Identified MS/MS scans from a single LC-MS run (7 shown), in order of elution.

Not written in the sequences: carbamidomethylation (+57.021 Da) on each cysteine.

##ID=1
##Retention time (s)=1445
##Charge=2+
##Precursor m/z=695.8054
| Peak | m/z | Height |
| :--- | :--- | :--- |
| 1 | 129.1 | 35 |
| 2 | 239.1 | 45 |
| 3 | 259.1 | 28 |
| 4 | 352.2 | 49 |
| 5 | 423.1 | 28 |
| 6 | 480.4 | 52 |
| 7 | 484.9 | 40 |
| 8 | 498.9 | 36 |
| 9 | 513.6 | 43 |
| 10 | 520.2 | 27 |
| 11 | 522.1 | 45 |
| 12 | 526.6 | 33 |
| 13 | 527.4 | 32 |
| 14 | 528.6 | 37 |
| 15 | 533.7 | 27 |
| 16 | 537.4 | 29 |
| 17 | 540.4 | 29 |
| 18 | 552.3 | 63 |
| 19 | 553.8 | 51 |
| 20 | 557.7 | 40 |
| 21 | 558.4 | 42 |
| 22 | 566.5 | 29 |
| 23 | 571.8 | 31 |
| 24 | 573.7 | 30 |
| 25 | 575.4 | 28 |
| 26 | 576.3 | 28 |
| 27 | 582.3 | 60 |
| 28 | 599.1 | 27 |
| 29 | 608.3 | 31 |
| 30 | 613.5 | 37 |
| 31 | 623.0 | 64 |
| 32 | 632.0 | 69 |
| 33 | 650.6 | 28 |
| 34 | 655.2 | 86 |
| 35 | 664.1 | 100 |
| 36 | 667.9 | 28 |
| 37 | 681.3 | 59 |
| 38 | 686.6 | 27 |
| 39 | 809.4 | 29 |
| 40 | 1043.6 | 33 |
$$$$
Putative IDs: {"EM[+15.9949]ASM[+15.9949]KEEFTR": "very high, 99%"}
Assignments:
b2-H2O	259.1
y3	423.1
b8++	484.9
y4	552.3
b5	582.3
y5	681.3
parent-H2O++	686.6
y6	809.4
y8	1043.6

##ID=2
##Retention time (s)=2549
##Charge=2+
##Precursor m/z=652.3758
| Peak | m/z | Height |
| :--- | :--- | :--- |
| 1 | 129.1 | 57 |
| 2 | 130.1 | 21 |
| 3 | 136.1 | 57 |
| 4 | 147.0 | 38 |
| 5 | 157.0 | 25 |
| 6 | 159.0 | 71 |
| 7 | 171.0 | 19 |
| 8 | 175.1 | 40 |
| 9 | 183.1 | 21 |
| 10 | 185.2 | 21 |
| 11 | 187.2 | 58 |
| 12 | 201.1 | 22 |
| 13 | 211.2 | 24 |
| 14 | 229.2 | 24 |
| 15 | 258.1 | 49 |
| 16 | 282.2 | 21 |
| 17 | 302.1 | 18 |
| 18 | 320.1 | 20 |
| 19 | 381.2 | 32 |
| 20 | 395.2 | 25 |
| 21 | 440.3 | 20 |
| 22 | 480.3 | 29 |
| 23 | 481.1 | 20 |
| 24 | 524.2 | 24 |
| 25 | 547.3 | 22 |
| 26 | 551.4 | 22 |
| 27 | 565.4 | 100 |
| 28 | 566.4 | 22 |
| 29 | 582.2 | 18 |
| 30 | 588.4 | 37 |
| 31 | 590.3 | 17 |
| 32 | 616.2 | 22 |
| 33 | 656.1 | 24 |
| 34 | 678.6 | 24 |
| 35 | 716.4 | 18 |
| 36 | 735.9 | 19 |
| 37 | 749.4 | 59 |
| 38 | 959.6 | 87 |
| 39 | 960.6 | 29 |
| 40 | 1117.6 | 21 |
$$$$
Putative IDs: {"SVASPLALPSPHK": "very high, 99%"}
Assignments:
y1-H2O	129.1
y1	147.0
a2	159.0
b2	187.2
b3	258.1
y3	381.2
y9++	480.3
y10++	524.2
y5-H2O	547.3
y5	565.4
y5 isotope	566.4
y6	678.6
y7	749.4
y9	959.6
y9 isotope	960.6
y11	1117.6

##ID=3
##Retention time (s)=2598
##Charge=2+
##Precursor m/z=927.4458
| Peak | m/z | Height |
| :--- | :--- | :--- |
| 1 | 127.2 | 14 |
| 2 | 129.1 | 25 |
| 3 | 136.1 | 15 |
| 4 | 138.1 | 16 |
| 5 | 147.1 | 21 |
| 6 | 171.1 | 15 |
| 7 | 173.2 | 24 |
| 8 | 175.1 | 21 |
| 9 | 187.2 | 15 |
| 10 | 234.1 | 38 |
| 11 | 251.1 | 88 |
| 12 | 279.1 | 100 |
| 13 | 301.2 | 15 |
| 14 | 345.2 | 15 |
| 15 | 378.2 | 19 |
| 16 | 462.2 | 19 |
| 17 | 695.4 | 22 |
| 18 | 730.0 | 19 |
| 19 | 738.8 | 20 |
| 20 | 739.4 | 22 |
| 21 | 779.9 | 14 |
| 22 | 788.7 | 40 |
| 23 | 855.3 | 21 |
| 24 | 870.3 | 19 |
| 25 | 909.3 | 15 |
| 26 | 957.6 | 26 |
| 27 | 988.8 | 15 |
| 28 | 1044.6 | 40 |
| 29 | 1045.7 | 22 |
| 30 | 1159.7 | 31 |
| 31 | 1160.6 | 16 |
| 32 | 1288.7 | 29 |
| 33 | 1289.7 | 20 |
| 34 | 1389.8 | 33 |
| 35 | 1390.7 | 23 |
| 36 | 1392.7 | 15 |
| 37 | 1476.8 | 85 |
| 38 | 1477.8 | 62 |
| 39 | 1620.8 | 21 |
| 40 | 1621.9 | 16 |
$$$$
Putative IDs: {"DYVSTEDSPRLEVESK": "very high, 99%"}
Assignments:
y1-H2O	129.1
immonium Y	136.1
y1	147.1
y2	234.1
a2	251.1
b2	279.1
y3-H2O	345.2
b3	378.2
y4	462.2
b6 or y12++	695.4
y13-H2O++	730.0
y13++	738.8
y14++	788.7
y15++	870.3
y8	957.6
y9	1044.6
y9 isotope	1045.7
y10	1159.7
y10 isotope	1160.6
y11	1288.7
y11 isotope	1289.7
y12	1389.8
y12 isotope	1390.7
b12	1392.7
y13	1476.8
y13 isotope	1477.8
b14	1620.8
b14 isotope	1621.9

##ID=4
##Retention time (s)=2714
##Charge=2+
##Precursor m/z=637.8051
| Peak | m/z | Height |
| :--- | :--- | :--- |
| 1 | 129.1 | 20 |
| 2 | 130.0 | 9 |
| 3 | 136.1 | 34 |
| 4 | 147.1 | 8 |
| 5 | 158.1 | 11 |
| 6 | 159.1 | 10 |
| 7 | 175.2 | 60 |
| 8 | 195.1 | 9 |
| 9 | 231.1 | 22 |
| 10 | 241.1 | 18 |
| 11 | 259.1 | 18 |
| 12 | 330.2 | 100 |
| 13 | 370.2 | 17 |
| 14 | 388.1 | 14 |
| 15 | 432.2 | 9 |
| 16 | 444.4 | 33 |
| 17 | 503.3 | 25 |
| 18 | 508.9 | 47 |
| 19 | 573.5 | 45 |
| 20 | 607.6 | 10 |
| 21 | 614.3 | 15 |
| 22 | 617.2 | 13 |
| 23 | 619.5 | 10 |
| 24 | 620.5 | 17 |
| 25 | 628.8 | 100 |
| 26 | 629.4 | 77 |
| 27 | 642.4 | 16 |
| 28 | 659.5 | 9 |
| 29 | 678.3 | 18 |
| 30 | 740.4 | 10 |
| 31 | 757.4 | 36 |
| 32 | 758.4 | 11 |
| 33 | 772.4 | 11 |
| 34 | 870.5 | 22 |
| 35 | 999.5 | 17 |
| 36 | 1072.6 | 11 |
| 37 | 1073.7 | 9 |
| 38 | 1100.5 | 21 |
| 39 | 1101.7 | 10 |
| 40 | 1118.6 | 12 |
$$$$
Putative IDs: {"EEADQEERIR": "high, 95%"}
Assignments:
y1-NH3	158.1
y1	175.2
a2	231.1
b2-H2O	241.1
b2	259.1
b3	330.2
y3	444.4
y8++	508.9
y4 or y9++	573.5
parent-H2O++	628.8
y8-NH3	999.5
b9	1100.5
b9 isotope	1101.7

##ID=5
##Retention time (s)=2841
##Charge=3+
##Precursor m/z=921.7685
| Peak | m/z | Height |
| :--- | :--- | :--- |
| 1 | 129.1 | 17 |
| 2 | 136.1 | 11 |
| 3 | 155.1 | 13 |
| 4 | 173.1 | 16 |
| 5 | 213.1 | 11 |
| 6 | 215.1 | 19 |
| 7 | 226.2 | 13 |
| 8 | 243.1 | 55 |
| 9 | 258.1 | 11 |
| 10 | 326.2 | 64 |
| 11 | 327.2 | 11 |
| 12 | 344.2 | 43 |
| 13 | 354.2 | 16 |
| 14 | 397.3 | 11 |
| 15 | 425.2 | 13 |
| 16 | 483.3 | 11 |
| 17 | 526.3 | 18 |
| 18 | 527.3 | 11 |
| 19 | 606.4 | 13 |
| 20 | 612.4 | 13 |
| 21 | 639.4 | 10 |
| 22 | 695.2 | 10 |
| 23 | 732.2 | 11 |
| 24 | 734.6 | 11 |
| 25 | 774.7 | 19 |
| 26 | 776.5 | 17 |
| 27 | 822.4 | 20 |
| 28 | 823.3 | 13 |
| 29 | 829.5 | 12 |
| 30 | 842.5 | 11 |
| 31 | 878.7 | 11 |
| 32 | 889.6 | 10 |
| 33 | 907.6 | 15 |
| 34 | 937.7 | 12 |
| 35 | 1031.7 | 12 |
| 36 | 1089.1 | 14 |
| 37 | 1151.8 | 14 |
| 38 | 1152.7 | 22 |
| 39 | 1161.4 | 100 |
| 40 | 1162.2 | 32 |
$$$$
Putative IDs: {"LETVPGAQEETTTQQDQMHLSYEK": "high, 90%"}
Assignments:
y1-H2O	129.1
immonium Y	136.1
a2	215.1
b2	243.1
y2-H2O	258.1
b3-H2O	326.2
b3	344.2
b4-H2O	425.2
y4	526.3
y5	639.4
b14-H2O++	734.6
y20+++	774.7
y6	776.5
y7	907.6
y20++	1161.4

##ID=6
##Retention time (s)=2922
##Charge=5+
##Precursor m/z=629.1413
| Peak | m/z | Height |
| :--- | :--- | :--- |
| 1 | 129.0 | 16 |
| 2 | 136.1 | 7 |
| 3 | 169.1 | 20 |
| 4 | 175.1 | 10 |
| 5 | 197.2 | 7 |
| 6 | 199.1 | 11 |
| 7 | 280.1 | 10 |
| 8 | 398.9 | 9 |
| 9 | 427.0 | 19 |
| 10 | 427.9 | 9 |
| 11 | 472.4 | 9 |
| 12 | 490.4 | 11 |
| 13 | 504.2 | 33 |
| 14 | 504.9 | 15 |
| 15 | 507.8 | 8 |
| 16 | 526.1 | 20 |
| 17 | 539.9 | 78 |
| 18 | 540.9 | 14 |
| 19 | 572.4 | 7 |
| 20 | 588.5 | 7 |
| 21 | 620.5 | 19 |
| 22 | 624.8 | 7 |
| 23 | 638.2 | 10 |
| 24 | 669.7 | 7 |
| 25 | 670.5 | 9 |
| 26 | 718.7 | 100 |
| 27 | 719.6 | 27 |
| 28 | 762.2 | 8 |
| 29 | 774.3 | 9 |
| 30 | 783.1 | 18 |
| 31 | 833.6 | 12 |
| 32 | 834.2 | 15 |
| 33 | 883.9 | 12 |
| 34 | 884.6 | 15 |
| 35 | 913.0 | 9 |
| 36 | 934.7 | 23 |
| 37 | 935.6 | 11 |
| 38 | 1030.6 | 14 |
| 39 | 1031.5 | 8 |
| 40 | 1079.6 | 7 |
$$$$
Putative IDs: {"VRAHNM[+15.9949]AGPGAPVTTTEPVTVQEILQRPR": "very high, 99%"}
Assignments:
b2++	129.0
y1	175.1
b7++	398.9
b10++	504.2
b11++	539.9
b12++	588.5
y10++	620.5
b13++	638.2
y12++	718.7
y13++ or y22+++	783.1
y14++	833.6
y15++	883.9
y16++	934.7

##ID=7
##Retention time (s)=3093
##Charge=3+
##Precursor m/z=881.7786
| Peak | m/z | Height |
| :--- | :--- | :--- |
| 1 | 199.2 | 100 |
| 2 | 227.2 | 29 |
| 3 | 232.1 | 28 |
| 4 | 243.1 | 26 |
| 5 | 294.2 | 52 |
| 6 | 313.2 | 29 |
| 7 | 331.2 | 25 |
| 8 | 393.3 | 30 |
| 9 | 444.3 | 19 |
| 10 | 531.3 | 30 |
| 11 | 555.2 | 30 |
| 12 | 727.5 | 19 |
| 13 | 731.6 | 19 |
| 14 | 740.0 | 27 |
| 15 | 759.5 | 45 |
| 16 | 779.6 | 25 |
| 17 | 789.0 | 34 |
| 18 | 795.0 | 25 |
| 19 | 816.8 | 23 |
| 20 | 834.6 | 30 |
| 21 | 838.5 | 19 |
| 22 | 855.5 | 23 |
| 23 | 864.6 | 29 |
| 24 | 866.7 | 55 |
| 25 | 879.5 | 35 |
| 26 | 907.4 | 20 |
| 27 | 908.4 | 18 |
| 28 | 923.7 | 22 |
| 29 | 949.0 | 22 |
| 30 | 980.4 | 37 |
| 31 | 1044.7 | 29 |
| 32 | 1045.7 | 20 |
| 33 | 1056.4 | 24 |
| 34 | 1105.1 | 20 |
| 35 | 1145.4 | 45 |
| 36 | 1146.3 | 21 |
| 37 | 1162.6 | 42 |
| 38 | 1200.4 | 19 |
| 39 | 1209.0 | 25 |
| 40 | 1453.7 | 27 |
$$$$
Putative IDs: {"LLQNSENITIENTEHYTHLVM[+15.9949]K": "high, 90%"}
Assignments:
a2	199.2
b2	227.2
y2	294.2
y3	393.3
y12++	759.5
y14++	866.7
y7	907.4
y16++	980.4
y17++ or y8	1044.7
y19++	1145.4
y20-H2O++	1200.4
y20++	1209.0
b13-NH3	1453.7

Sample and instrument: Species: Homo sapiens. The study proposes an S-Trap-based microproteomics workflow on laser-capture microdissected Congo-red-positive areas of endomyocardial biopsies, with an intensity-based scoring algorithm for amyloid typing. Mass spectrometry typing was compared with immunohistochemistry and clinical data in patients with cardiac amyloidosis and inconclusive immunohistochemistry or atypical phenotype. Sample conditions: material: endomyocardial biopsy, amyloid-rich microdissected area; clinical group: cardiac amyloidosis; extract: S-Trap tryptic digest. Peptides were produced with trypsin as the protease. Mass spectrometer Orbitrap Fusion, fragmentation HCD. Fragment m/z values are accurate only to about 0.5.